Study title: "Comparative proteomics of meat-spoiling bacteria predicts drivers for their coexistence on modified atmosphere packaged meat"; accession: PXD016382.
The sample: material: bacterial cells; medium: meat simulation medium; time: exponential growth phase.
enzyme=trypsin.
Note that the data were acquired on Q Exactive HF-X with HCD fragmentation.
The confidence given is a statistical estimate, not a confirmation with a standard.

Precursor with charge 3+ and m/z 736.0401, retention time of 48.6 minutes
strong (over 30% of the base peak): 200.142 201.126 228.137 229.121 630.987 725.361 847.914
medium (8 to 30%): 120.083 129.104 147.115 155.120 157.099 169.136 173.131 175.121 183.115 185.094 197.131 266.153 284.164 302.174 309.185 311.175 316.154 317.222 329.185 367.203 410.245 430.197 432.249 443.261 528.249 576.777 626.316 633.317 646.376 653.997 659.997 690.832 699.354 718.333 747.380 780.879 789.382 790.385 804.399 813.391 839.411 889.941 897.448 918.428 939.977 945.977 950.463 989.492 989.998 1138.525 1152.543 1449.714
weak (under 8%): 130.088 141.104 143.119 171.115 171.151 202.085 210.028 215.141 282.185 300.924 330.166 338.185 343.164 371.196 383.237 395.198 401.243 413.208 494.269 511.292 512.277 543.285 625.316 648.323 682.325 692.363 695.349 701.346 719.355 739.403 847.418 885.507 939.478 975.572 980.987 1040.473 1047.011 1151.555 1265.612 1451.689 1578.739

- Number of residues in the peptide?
  19 residues in total.

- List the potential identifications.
  NITVTVEPTIGMHNPTYYR [0.90]

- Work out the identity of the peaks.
  175.121 → y1 +R
338.185 → y2 +Y
699.354 → y5 +PTY
813.391 → y6 +N
950.463 → y7 +H
1138.525 → y9 +GM
626.316 → y10²⁺ +I
1449.714 → y12 +PT
725.361 → y12²⁺
1578.739 → y13 +E
839.411 → y14²⁺ +V
889.941 → y15²⁺ +T
939.478 → y16²⁺ +V
989.998 → y17²⁺ +T
228.137 → b2 +NI
329.185 → b3 +T
682.325 → y5-NH3
780.879 → y13-H2O²⁺
980.987 → y17-H2O²⁺
311.175 → b3-H2O
410.245 → b4-H2O
511.292 → b5-H2O
512.277 → b5-NH3
739.403 → b7-H2O
200.142 → a2
284.164 → int TVT-H2O
302.174 → int TVT
401.243 → int TVTV
939.977 → y16²⁺ isotope